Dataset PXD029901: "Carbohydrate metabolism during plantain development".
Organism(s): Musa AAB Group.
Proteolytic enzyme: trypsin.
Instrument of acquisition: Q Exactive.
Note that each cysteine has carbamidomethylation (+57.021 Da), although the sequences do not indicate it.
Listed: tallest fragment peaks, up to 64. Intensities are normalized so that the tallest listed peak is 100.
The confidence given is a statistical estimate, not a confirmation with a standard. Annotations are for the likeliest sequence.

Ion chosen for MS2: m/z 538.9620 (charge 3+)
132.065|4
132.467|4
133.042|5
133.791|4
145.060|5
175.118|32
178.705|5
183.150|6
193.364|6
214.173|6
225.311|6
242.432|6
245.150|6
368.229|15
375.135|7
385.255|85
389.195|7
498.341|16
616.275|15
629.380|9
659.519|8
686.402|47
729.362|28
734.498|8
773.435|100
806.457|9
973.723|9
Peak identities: 773.435 is y7, 385.255 is y3, 686.402 is y6, 175.118 is y1, 729.362 is b7, 498.341 is y4, 616.275 is b6, 368.229 is y3-NH3, 629.380 is y5, 375.135 is internal CVD, 133.042 is imm. C(cam), 145.060 is internal SG
First choice: LGACVDLISGMIPIR - 99%
Modifications: only the fixed ones | Chemical formula: C70H123N19O20S2 | Monoisotopic mass: 1613.8633 Da | Precursor mass error: +0.5 ppm | Bonds covered: 8 of 14 | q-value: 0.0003 | Source protein: (wild Malaysian banana) hypothetical protein (GSMUA_150830.1, A0A804JCM9) | Protein positions: 181-195 | Observed mass: 1613.864 Da